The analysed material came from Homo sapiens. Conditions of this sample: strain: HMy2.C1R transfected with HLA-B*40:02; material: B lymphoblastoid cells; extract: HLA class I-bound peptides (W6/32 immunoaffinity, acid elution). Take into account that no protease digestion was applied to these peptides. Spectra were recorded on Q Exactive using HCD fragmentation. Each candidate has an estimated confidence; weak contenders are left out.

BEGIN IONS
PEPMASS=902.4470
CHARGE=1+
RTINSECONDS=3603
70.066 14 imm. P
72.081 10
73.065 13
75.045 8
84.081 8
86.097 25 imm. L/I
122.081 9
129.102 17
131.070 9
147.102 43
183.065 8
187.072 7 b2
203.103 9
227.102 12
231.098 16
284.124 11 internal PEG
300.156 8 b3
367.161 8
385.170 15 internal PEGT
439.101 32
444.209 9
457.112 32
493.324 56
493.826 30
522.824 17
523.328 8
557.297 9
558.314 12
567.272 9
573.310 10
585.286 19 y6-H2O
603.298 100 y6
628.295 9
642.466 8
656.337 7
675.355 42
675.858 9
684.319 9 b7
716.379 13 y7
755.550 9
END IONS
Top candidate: GELPEGTSI
Estimated confidence: fairly high
Modifications: none; Share of listed intensity explained: 31%; Protein match: Transcriptional regulator protein Pur-beta (PURB, Q96QR8); Organism: Homo sapiens